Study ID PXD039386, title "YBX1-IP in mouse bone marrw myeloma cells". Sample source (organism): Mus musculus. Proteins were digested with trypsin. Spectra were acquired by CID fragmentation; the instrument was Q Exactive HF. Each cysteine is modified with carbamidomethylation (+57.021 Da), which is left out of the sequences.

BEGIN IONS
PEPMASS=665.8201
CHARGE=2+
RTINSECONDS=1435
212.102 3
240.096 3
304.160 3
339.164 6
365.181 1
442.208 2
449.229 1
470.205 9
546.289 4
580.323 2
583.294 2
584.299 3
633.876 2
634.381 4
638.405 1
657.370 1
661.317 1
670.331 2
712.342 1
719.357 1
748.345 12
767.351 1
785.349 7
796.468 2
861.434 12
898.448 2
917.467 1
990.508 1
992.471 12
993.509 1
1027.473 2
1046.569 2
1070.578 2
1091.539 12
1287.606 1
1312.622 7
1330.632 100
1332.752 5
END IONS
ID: QE[Dehydrated]VMISDLEER [90%]
Chemical formula: C55H91N15O21S
Monoisotopic mass: 1329.6235 Da
Share of listed intensity explained: 83%
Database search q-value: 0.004
Source protein: Myosin-10 (Myh10, Q61879)
Fragment matches: 212.10 a(2) | 240.10 b(2) | 304.16 y(2) | 339.16 b(3) | 442.21 a(4) | 470.21 b(4) | 546.29 y(4) | 583.29 b(5) | 661.32 y(5) | 670.33 b(6) | 748.35 y(6) | 767.35 b(7)-18 | 785.35 b(7) | 861.43 y(7) | 898.45 b(8) | 992.47 y(8) | 1027.47 b(9) | 1091.54 y(9) | 1330.63 prec